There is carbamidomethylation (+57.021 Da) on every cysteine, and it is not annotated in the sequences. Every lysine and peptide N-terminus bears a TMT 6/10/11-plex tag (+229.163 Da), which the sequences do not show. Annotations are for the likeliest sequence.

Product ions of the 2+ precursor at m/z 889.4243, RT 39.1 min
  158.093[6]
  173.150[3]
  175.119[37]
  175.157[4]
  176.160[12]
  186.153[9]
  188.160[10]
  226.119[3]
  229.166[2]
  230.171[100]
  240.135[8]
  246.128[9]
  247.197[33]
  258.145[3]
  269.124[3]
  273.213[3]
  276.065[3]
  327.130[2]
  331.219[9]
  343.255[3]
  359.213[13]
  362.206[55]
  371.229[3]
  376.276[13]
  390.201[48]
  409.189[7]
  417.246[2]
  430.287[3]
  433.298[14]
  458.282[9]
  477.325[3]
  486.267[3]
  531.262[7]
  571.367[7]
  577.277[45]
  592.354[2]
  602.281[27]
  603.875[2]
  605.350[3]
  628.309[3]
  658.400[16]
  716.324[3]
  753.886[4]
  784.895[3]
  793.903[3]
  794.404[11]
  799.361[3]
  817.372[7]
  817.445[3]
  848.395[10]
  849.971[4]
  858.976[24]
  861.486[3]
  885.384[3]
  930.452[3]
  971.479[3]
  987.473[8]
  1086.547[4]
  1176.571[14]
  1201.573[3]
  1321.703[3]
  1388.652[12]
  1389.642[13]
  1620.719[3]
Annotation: 158.093 y1-17; 175.119 y1; 230.171 tag ion; 276.065 DC internal; 327.130 PDN internal; 362.206 a1; 371.229 TLGV internal; 390.201 b1; 417.246 y3; 577.277 y4; 602.281 b3; 716.324 b4; 799.361 b5-18; 817.372 b5; 848.395 y7; 930.452 b6; 987.473 b7; 1086.547 b8; 1176.571 y10; 1201.573 b9; 1388.652 y12
First choice: CPDNTLGVDCIER (99%)
Calculated mass: 1776.8338 Da
Precursor mass error: +0.2 ppm
Share of listed intensity explained: 57%
Bond coverage: 10 of 12
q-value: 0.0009
Species: Mus musculus
Precursor neutral mass: 1776.834 Da

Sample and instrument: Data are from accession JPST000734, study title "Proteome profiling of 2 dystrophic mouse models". The biological source of the sample is Mus musculus. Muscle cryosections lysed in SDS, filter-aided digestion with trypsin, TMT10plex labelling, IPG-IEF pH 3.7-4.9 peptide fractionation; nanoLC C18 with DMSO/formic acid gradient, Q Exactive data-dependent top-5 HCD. Experimental condition: strain: C57BL/6 background; material: tibialis anterior muscle; health: mixed: healthy and Duchenne muscular dystrophy models; time: 80 weeks of age; multiplexed genotypes: wild type, mdx, mdx52 (3 mice each); fraction: IEF fraction 12. Proteins were digested with trypsin. Instrument and fragmentation method: Q Exactive, HCD.